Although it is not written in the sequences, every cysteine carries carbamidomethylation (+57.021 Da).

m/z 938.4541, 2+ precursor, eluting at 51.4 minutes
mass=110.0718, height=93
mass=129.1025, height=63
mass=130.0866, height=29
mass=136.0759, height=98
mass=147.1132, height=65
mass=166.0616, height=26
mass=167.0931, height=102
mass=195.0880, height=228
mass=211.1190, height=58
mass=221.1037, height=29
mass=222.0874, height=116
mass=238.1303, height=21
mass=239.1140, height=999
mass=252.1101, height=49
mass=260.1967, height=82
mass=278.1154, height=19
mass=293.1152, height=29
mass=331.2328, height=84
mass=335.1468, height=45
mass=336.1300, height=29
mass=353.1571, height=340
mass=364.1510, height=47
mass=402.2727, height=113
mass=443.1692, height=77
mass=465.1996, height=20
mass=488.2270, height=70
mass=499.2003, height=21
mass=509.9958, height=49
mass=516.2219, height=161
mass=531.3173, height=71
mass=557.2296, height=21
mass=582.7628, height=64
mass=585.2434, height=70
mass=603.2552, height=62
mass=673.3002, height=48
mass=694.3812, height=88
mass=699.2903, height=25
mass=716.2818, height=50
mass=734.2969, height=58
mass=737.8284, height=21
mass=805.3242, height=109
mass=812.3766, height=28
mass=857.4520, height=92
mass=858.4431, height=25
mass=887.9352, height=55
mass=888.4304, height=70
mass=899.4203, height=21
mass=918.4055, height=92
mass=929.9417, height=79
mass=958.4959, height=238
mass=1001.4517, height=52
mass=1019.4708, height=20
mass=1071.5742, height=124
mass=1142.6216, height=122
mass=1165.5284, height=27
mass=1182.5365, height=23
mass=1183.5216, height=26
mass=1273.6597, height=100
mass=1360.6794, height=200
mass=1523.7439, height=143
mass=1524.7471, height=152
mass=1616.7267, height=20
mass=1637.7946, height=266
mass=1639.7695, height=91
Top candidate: THNYSMAITYYEAALK (confident, 99%)
Mods: none | Monoisotopic mass: 1874.8873 Da | Intensity explained: 85% | Source protein: Tetratricopeptide repeat protein 21B (TTC21B, Q7Z4L5) | Protein positions: 769-784 | Measured neutral mass: 1874.894 Da | Residues whose order the peaks leave open: none
Interpreted peaks:
* 147.11 = y1
* 260.20 = y2
* 331.23 = y3
* 402.27 = y4
* 531.32 = y5
* 694.38 = y6
* 857.45 = y7
* 958.50 = y8
* 1071.57 = y9
* 1142.62 = y10
* 1273.66 = y11
* 1360.68 = y12
* 1523.74 = y13
* 1637.79 = y14
* 887.94 = y15++
* 239.11 = b2
* 353.16 = b3
* 516.22 = b4
* 603.26 = b5
* 734.30 = b6
* 805.32 = b7
* 918.41 = b8
* 1019.47 = b9
* 1182.54 = b10
* 673.30 = b11++
* 737.83 = b12++
* 1616.73 = b14
* 129.10 = y1-H2O
* 130.09 = y1-NH3
* 221.10 = b2-H2O
* 335.15 = b3-H2O
* 336.13 = b3-NH3
* 499.20 = b4-NH3
* 585.24 = b5-H2O
* 716.28 = b6-H2O
* 1001.45 = b9-H2O
* 582.76 = b10-H2O++
* 211.12 = a2
* 488.23 = a4
* 929.94 = prec-NH3++
* 252.11 = internal HN
* 278.12 = internal NY
* 293.12 = internal YE
* 364.15 = internal YEA
* 557.23 = internal TYYE
* 110.07 = immonium H
* 136.08 = immonium Y
* 888.43 = y15++ M+1
* 1524.75 = y13 M+1

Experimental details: The sample was sourced from Homo sapiens. enzyme=trypsin. Fragmented using HCD.